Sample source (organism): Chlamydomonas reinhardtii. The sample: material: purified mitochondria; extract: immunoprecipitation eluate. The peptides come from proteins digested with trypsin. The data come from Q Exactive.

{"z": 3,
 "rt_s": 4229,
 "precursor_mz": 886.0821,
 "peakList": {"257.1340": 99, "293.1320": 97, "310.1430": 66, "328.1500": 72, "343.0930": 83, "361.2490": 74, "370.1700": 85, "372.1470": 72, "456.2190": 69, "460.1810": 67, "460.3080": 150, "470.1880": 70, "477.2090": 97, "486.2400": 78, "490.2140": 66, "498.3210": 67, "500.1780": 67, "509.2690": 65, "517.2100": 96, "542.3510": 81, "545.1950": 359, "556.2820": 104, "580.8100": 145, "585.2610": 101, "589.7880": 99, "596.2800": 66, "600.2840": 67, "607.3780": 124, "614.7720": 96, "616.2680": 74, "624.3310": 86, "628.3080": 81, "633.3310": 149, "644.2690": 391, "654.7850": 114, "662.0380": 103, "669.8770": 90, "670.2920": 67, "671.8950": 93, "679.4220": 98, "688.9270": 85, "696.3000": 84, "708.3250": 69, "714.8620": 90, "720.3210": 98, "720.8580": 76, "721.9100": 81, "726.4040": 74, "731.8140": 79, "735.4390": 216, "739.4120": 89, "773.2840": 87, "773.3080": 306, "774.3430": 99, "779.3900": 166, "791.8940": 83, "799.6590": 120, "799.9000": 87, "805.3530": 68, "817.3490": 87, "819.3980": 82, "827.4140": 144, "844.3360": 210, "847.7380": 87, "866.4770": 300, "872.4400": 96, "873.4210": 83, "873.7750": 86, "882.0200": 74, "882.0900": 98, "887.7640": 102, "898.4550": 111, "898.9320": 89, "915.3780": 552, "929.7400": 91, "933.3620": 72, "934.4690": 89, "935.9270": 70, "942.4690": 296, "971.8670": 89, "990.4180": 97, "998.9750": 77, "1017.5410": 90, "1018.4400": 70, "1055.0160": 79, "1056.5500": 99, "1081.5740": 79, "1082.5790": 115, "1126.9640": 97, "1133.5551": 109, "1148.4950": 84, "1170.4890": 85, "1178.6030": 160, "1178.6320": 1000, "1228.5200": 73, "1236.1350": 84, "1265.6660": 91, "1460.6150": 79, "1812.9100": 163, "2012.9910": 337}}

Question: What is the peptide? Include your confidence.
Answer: N(+0.98)GDAWVEAAGQQYSPSQMGAFVLTK, probability 95%

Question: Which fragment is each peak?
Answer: 361.2490 [y3] | 460.3080 [y4] | 607.3780 [y5] | 735.4390 [y7] | 866.4770 [y8] | 1081.5740 [y10] | 1178.6320 [y11] | 1265.6660 [y12] | 633.3310 [y12++] | 714.8620 [y13++] | 1812.9100 [y17] | 942.4690 [y18++] | 2012.9910 [y19] | 847.7380 [y24+++] | 545.1950 [b5] | 644.2690 [b6] | 773.3080 [b7] | 844.3360 [b8] | 915.3780 [b9] | 1228.5200 [b12] | 580.8100 [y11-H2O++] | 624.3310 [y12-H2O++] | 898.4550 [y17-NH3++] | 1460.6150 [b14-H2O] | 616.2680 [a6] | 477.2090 [int(GQQY)]